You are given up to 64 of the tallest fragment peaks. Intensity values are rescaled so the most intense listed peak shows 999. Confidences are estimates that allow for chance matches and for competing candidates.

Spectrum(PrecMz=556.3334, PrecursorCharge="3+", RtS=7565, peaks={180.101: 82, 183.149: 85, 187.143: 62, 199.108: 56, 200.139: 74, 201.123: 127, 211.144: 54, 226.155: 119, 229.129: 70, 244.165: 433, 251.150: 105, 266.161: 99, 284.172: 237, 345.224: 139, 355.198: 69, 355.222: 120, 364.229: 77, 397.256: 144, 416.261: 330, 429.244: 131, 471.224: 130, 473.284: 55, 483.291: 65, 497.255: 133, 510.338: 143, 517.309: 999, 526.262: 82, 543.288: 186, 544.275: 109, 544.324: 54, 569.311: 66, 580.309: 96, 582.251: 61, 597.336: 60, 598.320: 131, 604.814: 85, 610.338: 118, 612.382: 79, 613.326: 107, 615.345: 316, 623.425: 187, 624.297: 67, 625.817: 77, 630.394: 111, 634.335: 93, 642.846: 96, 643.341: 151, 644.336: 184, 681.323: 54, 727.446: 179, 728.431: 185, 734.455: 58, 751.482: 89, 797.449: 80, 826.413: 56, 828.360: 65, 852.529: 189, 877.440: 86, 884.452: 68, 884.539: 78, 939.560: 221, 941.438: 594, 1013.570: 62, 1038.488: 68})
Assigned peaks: 284.17 y2 +HK, 397.26 y3 +I, 510.34 y4 +L, 623.43 y5 +L, 751.48 y6 +Q, 852.53 y7 +T, 939.56 y8 +S, 200.14 b2 +KA, 615.35 b6, 728.43 b7 +L, 266.16 y2-H2O, 734.46 y6-NH3, 483.29 b5-H2O, 597.34 b6-H2O, 598.32 b6-NH3, 797.45 b8-H2O
Putative peptide: KATLSNLSTQLLIHK - 99%
Chemical formula: C74H131N21O22
Theoretical neutral mass: 1665.9778 Da
Bond coverage: 9 of 14
Protein match: Large ribosomal subunit protein bL17 (rplQ, Q8KAJ9)
Position in protein: 18-32
Organism: Chlorobaculum tepidum
Observed mass: 1665.978 Da
Order not fixed by the main ion series: K1-A2, T3-N6, H14-K15
Likely also present: LM[+15.9949]VHISEDPLTAVAR (3+), giving 345.22 y3, 416.26 y4, 497.26 b4, 517.31 y5, 610.34 b5, 630.39 y6, 727.45 y7, 826.41 b7, 941.44 b8, 1038.49 b9

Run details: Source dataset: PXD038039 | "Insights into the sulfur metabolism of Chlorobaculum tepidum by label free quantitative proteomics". Organism(s): Chlorobaculum tepidum TLS. Experimental condition: material: whole cell lysate; time: 40 hours post incubation. Digestion was done with trypsin. The data were collected using HCD fragmentation.